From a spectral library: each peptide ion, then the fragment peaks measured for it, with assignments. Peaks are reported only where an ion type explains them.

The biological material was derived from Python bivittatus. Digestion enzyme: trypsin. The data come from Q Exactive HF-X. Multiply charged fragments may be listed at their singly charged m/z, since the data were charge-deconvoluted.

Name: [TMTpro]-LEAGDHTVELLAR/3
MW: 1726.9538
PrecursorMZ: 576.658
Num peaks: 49
110.072 100 immonium H
158.092 6 y1-17
175.119 25 y1
225.098 4 internal DH-28
229.118 4 internal VE
229.130 7 y2-17
239.114 5 internal HT
243.134 3 internal EL
246.156 6 y2
253.093 3 internal DH
305.214 4 cleaved tag
330.166 4 internal TVE
342.199 3 internal VEL
342.216 3 y3-17
359.240 6 y3
390.303 3 a1
418.298 13 b1
472.324 22 y4
547.341 22 b2
583.357 3 y5-18
601.367 35 y5
618.378 6 b3
675.400 9 b4
700.435 52 y6
783.472 6 y7-18
790.426 77 b5
801.483 63 y7
899.490 18 a6
909.474 5 b6-18
920.530 24 y8-18
927.484 21 b6
938.541 19 y8
1000.537 7 a7
1010.522 20 b7-18
1028.532 15 b7
1035.557 3 y9-18
1053.569 3 y9
1092.580 3 y10-18
1109.589 5 b8-18
1110.590 9 y10
1163.617 9 y11-18
1181.626 14 y11
1238.632 7 b9-18
1256.642 15 b9
1292.657 9 y12-18
1310.669 9 y12
1351.717 3 b10-18
1369.731 3 b10
1727.959 11 parent
Confidence: 99%

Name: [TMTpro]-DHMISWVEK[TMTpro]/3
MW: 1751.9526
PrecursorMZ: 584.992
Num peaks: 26
110.072 15 immonium H
159.092 16 immonium W
201.123 2 internal IS
246.124 4 internal SW-28
274.119 5 internal SW
305.214 7 cleaved tag
314.153 1 internal MIS-18
332.164 1 internal MIS
420.241 21 b1
451.320 21 y1
529.305 19 a2
539.290 2 b2-18
557.300 100 b2
562.353 7 y2-18
580.363 31 y2
660.346 10 a3
670.330 1 b3-18
679.431 18 y3
688.341 40 b3
773.430 7 a4
801.424 12 b4
865.508 4 y4
870.446 29 b5-18
888.457 14 b5
952.543 8 y5
1074.535 1 b6
Confidence: 99%

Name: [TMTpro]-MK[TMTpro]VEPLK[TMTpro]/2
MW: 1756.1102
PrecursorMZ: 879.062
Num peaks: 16
305.214 15 cleaved tag
436.255 6 b1
451.320 32 y1
564.405 3 y2
661.457 27 y3
772.492 3 y4-18
790.501 7 y4
868.556 10 b2
889.569 4 y5
939.637 3 a3
967.625 13 b3
1068.680 3 a4
1096.668 32 b4
1306.811 8 b6
1321.874 3 y6
1757.127 100 parent
Confidence: 99%

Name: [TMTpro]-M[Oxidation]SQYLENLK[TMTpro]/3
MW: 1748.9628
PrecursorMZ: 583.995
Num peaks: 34
136.076 91 immonium Y
198.087 7 internal SQ-18
215.139 4 internal LE-28
216.098 8 internal SQ
226.082 7 internal EN-18
243.134 8 internal LE
244.092 4 internal EN
249.160 9 internal YL-28
277.155 5 internal YL
305.214 25 cleaved tag
357.177 4 internal LEN
451.320 100 y1
452.250 37 b1
475.284 4 b2-64
521.272 10 b2-18
539.282 17 b2
564.404 23 y2
603.342 20 b3-64
639.345 8 a3
649.330 25 b3-18
661.421 9 y3-17
667.340 97 b3
678.447 26 y3
766.405 24 b4-64
789.480 4 y4-18
790.463 14 y4-17
802.409 14 a4
807.491 16 y4
813.374 4 b4-17
830.404 75 b4
879.493 5 b5-64
943.487 7 b5
1008.530 5 b6-64
1072.532 5 b6
Confidence: 99%